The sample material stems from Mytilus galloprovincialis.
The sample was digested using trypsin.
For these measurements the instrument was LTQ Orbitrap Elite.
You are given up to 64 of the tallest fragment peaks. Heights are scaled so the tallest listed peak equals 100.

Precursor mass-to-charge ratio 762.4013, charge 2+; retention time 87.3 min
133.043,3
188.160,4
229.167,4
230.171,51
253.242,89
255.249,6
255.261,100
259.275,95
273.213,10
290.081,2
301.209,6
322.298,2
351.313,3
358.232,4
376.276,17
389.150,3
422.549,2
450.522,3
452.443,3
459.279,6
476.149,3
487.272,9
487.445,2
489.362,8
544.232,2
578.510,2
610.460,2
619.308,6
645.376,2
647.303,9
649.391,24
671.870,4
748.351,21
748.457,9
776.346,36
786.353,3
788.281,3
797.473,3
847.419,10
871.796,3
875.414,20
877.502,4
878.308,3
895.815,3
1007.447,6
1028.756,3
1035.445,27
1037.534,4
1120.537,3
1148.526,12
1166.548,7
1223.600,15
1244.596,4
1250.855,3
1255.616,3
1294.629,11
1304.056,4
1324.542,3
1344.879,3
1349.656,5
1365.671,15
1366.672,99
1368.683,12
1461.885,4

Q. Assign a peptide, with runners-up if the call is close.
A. (tmt)-AGEC(cam)EVC(cam)IK(tmt)
Confidence in the match: 99%

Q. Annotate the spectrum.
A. immonium C(cam) 133.043, cleaved tag 230.171, a1 273.213, b1 301.209, b2 358.232, y1 376.276, internal-C(cam)EV 389.150, a3 459.279, internal-GEC(cam)E 476.149, b3 487.272, y2 489.362, a4 619.308, b4 647.303, y3 649.391, a5 748.351, y4 748.457, b5 776.346, a6 847.419, b6 875.414, y5 877.502, a7 1007.447, b7 1035.445, y6 1037.534, a8 1120.537, b8 1148.526, y8 1223.600

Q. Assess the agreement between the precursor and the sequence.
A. The error is -0.6 ppm, given a calculated m/z of 762.4017.